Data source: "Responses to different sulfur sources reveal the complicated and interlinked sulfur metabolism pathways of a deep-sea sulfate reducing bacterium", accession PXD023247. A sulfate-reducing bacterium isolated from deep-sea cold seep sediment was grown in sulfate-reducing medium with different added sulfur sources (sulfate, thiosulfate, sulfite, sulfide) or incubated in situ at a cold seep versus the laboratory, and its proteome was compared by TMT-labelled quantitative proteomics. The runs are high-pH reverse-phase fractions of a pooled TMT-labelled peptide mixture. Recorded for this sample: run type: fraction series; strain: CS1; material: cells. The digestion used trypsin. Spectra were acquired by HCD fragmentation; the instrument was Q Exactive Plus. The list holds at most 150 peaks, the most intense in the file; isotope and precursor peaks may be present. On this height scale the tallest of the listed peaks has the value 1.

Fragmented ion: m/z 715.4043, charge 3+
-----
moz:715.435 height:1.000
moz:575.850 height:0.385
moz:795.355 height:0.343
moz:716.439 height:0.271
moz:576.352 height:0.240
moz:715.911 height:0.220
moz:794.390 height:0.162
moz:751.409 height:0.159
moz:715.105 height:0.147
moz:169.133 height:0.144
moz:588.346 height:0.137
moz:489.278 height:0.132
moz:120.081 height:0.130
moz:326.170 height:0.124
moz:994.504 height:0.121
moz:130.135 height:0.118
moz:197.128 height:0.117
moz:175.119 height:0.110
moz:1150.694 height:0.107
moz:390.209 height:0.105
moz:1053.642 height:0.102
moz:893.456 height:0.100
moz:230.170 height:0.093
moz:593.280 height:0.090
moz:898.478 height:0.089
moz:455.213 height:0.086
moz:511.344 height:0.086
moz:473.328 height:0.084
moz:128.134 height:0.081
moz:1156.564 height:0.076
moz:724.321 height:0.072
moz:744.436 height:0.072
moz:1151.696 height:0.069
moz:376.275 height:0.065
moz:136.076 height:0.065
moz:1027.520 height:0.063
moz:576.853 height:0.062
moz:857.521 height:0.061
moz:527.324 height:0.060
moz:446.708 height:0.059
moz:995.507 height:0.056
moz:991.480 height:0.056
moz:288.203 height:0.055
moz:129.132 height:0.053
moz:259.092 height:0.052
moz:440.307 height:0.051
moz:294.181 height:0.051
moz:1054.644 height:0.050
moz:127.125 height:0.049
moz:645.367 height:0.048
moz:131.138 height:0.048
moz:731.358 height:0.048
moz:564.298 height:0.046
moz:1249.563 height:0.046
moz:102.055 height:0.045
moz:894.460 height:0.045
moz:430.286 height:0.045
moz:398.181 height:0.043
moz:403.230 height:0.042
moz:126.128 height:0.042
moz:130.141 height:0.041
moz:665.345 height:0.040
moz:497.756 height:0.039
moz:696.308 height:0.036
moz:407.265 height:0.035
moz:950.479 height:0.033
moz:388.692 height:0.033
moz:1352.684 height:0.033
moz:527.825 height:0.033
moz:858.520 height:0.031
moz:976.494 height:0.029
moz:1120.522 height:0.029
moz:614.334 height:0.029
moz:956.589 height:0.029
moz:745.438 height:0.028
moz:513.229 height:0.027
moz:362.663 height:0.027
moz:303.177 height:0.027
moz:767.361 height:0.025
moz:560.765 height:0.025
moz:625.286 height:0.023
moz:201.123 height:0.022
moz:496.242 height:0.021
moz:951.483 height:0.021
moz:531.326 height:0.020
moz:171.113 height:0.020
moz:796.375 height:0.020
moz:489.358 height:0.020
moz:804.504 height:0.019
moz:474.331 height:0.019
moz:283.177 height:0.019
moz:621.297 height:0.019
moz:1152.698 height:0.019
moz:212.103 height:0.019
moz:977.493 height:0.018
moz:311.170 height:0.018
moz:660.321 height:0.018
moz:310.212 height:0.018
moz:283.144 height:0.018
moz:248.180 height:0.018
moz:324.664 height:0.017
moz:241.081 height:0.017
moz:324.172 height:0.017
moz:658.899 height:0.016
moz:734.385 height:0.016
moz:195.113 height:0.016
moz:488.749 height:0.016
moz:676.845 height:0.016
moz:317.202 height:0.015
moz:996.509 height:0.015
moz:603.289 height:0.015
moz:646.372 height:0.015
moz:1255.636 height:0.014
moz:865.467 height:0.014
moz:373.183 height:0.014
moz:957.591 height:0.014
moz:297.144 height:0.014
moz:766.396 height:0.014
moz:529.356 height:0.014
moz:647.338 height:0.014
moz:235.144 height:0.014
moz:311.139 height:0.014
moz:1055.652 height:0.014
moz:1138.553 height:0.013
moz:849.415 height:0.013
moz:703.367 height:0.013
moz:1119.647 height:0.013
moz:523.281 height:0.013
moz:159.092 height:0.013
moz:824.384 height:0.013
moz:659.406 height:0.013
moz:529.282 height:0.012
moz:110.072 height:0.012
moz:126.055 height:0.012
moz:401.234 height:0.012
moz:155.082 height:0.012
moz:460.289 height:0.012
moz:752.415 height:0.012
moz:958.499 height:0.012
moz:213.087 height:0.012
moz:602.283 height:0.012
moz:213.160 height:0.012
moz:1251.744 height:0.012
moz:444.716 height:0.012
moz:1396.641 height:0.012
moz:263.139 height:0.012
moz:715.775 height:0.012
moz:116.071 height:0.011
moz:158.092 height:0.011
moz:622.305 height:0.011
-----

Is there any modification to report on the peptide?
Yes - a TMT 6/10/11-plex tag on the N-terminus.

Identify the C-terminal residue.
Arginine, symbol R.

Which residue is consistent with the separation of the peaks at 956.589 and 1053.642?
A difference of 97.053 is observed; it matches proline (P), residue mass 97.053.

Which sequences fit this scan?
[TMT6plex]-NGYTEVTPPVIVNATALR
Confidence in the match: 0.99
Could also be: n/a

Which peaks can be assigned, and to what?
* 175.119 = y1
* 288.203 = y2
* 460.289 = y4
* 531.326 = y5
* 645.367 = y6
* 744.436 = y7
* 857.521 = y8
* 956.589 = y9
* 1053.642 = y10
* 527.324 = y10^2
* 1150.694 = y11
* 575.850 = y11^2
* 1251.744 = y12
* 401.234 = b2
* 564.298 = b3
* 665.345 = b4
* 794.390 = b5
* 893.456 = b6
* 994.504 = b7
* 158.092 = y1-NH3
* 647.338 = b4-H2O
* 976.494 = b7-H2O
* 766.396 = a5
* 294.181 = int PPV
* 310.212 = int PVI
* 407.265 = int PPVI
* 102.055 = E immonium
* 136.076 = Y immonium
* 230.170 = cleaved tag
* 126.128 = reporter ion
* 127.125 = reporter ion
* 128.134 = reporter ion
* 129.132 = reporter ion
* 130.135 = reporter ion
* 130.141 = reporter ion
* 131.138 = reporter ion
* 527.825 = y10^2+i
* 576.352 = y11^2+i
* 576.853 = y11^2+2i
* 646.372 = y6+i
* 745.438 = y7+i
* 858.520 = y8+i
* 894.460 = b6+i
* 957.591 = y9+i
* 977.493 = b7-H2O+i
* 995.507 = b7+i
* 996.509 = b7+2i
* 1054.644 = y10+i
* 1055.652 = y10+2i
* 1151.696 = y11+i
* 1152.698 = y11+2i

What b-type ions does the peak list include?
b2, b3, b4, b5, b6 and b7.

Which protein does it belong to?
Serine--tRNA ligase (serS, A0A6P1ZL60), residues 189 to 206.